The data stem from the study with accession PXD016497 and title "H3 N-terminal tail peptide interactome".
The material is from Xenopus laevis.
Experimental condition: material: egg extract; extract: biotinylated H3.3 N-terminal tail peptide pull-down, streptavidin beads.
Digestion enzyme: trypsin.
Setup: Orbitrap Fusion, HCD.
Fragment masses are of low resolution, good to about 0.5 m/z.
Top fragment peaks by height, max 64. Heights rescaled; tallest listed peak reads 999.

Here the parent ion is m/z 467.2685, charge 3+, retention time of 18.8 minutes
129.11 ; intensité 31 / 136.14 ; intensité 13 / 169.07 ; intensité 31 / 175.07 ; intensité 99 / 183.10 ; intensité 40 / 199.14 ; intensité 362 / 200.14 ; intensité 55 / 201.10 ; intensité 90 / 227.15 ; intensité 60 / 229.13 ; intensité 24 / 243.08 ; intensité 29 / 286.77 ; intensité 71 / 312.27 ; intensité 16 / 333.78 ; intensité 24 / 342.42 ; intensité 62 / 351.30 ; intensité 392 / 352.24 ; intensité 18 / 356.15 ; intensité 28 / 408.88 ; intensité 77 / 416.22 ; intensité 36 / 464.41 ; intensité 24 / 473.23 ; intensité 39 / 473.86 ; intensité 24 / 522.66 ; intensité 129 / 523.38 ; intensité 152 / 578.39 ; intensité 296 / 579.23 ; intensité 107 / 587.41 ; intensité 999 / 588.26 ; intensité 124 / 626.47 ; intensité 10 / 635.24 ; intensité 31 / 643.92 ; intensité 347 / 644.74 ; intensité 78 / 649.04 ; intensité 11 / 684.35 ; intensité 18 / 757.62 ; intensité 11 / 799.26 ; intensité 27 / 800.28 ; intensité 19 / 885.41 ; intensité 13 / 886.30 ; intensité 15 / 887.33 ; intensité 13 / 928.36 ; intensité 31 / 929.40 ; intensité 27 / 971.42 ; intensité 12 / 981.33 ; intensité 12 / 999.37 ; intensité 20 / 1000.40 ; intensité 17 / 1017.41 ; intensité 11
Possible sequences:
- LIEVEDERKLR (confident)
Chemical formula: C60H106N18O20 | Mass error: +0.4 ppm | Intensity explained: 71% | Bond coverage: 9 of 10 | Precursor neutral mass: 1398.784 Da | Residues the ladder does not order: K9-L10
Marked peaks:
y1 +R: 175.07
y3 +KL: 416.22
y4 2+ +R: 286.77
y5 2+ +E: 351.30
y6 2+ +D: 408.88
y7 2+ +E: 473.23
y8 2+ +V: 522.66
y9 2+ +E: 587.41
y10 2+ +I: 643.92
b2 +LI: 227.15
b3 +E: 356.15
y7-H2O 2+: 464.41
y9-H2O 2+: 578.39
a2: 199.14